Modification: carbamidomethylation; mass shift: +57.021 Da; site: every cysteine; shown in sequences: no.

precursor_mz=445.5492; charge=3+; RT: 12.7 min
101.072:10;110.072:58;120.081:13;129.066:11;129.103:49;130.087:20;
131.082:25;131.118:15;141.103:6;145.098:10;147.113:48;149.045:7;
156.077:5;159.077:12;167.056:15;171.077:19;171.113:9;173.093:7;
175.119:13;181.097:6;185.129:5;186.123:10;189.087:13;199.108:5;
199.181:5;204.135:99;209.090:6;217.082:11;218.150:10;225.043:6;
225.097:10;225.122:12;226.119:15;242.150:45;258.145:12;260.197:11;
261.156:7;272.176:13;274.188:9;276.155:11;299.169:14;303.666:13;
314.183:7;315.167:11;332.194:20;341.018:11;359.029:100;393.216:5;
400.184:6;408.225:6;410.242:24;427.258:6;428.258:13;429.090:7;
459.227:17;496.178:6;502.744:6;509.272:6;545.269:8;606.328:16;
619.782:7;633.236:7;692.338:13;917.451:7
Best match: SATASPQFSSHSK
Assignment confidence: firm
Mods: none
Molecular formula: C56H87N17O21
Theoretical neutral mass: 1333.6262 Da
Explained intensity: 29%
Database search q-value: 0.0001
Protein match: Sorbin and SH3 domain-containing protein 1 (SORBS1, Q9BX66)
Neutral mass: 1333.626 Da
Residues whose order the peaks leave open: S1-A2, T3-A4, P6-Q7, S9-S12
Fragment matches: 101.072 is Imm-Q, 110.072 is Imm-H, 120.081 is Imm-F, 129.103 is y1-18, 130.087 is y1-17, 131.082 is a2, 147.113 is y1, 159.077 is b2, 400.184 is b5-18, 459.227 is y8^2, 502.744 is y9^2, 545.269 is y5, 692.338 is y6, 917.451 is y8

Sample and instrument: The sample comes from Homo sapiens. The sample: run type: pooled QC; method: Q Exactive HF-X, label-free data-dependent acquisition, unfractionated. Proteins were digested with trypsin. Fragmentation was done with HCD.